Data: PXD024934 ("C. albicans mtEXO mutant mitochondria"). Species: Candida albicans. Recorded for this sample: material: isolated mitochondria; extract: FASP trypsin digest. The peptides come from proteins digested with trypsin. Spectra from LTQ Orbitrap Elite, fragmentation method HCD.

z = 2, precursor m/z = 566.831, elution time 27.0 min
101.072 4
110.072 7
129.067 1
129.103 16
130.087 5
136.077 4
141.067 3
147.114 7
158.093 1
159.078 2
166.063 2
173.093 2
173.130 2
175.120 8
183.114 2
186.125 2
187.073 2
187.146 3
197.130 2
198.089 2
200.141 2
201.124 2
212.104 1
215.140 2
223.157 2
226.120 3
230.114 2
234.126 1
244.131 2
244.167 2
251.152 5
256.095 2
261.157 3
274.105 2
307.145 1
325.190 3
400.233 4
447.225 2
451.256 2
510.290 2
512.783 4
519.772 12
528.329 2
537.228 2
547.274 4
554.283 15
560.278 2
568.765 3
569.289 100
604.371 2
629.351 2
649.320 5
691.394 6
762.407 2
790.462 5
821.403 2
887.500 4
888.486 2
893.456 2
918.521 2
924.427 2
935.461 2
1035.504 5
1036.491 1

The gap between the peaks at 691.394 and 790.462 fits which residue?
Here the gap is 99.068, a match for valine (V) with its residue mass of 99.068.

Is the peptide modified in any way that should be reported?
No, there is none to report.

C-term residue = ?
Arginine, R.

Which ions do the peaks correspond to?
175.120 (y_1 +R), 400.233 (y_3 +PQ), 528.329 (y_4 +K), 691.394 (y_5 +Y), 790.462 (y_6 +V), 918.521 (y_7 +Q), 510.290 (y_8^2 +T), 215.140 (b_2 +LT), 158.093 (y_1-NH3), 451.256 (y_7-NH3^2), 197.130 (b_2-H2O), 325.190 (b_3-H2O), 187.146 (a_2), 101.072 (immonium Q), 136.077 (immonium Y)

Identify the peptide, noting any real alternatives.
- LTQVYKPQR 0.99

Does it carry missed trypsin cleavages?
No missed cleavages.

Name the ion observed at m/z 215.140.
m/z 215.140 = b_2; the first 2 residues (LT), charge 1+.

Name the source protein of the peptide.
Mitochondrial 37S ribosomal protein MRP4 (CAALFM_C603730CA, A0A1D8PQ89), residues 217 to 225.